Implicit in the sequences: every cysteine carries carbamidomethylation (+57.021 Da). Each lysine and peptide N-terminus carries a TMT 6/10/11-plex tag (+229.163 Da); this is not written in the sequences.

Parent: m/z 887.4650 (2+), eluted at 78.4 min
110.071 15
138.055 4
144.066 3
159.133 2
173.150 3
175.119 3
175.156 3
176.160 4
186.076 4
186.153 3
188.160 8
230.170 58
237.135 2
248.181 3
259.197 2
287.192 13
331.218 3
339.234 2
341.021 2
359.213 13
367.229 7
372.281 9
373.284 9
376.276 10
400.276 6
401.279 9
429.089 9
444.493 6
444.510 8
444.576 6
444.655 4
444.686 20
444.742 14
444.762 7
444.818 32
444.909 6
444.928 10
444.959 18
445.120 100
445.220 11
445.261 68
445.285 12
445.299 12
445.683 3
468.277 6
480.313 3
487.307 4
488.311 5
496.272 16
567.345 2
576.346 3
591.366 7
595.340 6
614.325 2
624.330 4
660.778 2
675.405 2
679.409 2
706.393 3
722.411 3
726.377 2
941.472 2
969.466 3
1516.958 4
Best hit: EHVMNEVDTNK
ID confidence: highly likely
Alternative assignments: none found
Chemical formula: C69[13C]8H126N18[15N]2O25S; Calculated mass: 1772.9133 Da; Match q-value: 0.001; Species: Homo sapiens; Residues whose order the peaks leave open: N5-E6, T9-N10
What each peak is:
110.071 15 immonium H
138.055 4 n/a
144.066 3 n/a
159.133 2 n/a
173.150 3 n/a
175.119 3 n/a
175.156 3 n/a
176.160 4 n/a
186.076 4 n/a
186.153 3 n/a
188.160 8 n/a
230.170 58 whole tag
237.135 2 n/a
248.181 3 n/a
259.197 2 n/a
287.192 13 n/a
331.218 3 a1+
339.234 2 n/a
341.021 2 n/a
359.213 13 b1+
367.229 7 n/a
372.281 9 n/a
373.284 9 n/a
376.276 10 y1+
400.276 6 n/a
401.279 9 n/a
429.089 9 n/a
444.493 6 n/a
444.510 8 n/a
444.576 6 n/a
444.655 4 n/a
444.686 20 n/a
444.742 14 n/a
444.762 7 n/a
444.818 32 n/a
444.909 6 n/a
444.928 10 n/a
444.959 18 n/a
445.120 100 n/a
445.220 11 n/a
445.261 68 n/a
445.285 12 n/a
445.299 12 n/a
445.683 3 n/a
468.277 6 a2+
480.313 3 n/a
487.307 4 n/a
488.311 5 n/a
496.272 16 b2+
567.345 2 a3+
576.346 3 n/a
591.366 7 y3+
595.340 6 b3+
614.325 2 n/a
624.330 4 n/a
660.778 2 n/a
675.405 2 n/a
679.409 2 n/a
706.393 3 y4+
722.411 3 n/a
726.377 2 b4+
941.472 2 a6+
969.466 3 b6+
1516.958 4 n/a

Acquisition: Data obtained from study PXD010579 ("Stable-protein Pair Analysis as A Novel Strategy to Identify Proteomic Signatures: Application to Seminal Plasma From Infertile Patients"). The sample under study is from Homo sapiens. Sample conditions: material: seminal plasma. The proteins underwent trypsin digestion. Mass spectrometer LTQ Orbitrap Velos, fragmentation HCD.